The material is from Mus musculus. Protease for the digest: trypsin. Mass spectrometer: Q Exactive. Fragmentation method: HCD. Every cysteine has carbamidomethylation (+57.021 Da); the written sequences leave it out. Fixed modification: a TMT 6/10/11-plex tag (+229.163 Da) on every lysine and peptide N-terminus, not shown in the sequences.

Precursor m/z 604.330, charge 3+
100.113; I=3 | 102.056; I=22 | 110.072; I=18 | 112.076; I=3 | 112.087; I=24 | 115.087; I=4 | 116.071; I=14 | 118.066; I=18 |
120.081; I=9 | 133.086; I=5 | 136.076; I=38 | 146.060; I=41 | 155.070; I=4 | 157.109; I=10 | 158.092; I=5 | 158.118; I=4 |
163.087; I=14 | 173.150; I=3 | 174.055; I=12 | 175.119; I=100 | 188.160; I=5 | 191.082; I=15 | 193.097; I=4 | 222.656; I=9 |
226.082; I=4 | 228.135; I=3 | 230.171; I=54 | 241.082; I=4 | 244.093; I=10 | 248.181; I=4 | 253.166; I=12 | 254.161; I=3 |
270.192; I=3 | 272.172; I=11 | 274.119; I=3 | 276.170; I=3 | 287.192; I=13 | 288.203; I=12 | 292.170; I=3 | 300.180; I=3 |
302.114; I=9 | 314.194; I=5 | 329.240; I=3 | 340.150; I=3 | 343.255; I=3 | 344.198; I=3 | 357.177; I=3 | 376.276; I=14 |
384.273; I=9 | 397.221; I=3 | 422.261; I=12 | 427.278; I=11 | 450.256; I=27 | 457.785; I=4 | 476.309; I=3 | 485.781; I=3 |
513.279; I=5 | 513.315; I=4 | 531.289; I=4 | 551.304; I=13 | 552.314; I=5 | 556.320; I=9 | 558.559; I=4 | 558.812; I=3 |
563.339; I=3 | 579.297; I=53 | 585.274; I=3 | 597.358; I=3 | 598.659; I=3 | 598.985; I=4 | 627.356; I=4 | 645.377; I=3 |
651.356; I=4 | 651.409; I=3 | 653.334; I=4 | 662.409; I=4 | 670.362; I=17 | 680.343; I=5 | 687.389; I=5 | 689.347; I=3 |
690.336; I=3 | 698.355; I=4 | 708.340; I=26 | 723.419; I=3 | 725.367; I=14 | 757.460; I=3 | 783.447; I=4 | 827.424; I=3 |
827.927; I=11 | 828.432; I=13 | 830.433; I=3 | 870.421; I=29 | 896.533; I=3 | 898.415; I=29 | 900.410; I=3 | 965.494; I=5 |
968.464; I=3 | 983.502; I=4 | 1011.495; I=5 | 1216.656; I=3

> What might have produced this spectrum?
GYEEW[Trp->Kynurenin]LLNEIRR, 0.90

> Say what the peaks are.
y1 (175.119); y3^2+ (222.656); y5 (687.389); y5^2+ (344.198); y8^2+ (552.314); b1 (287.192); b2 (450.256); b3 (579.297); b4 (708.340); b5 (898.415); b6 (1011.495); y1-H2O (157.109); y1-NH3 (158.092); y2-NH3 (314.194); y3-NH3 (427.278); y4-NH3 (556.320); y5-NH3 (670.362); y6-NH3 (783.447); y7-NH3 (896.533); b4-H2O (690.336); a2 (422.261); a3 (551.304); a4 (680.343); a5 (870.421); a6 (983.502); int(NE-H2O) (226.082); int(LN) (228.135); int(NE) (244.093); int(IR) (270.192); int(LNE) (357.177); int(NEIR) (513.279); int(W[Trp->Kynurenin]LLN) (531.289); immonium E (102.056); immonium R-NH3 (112.087); immonium Y (136.076); tag ion (230.171)

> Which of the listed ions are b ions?
b1, b2, b3, b4, b5 and b6.

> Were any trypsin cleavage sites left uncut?
The enzyme failed to cut after R11, giving a count of 1.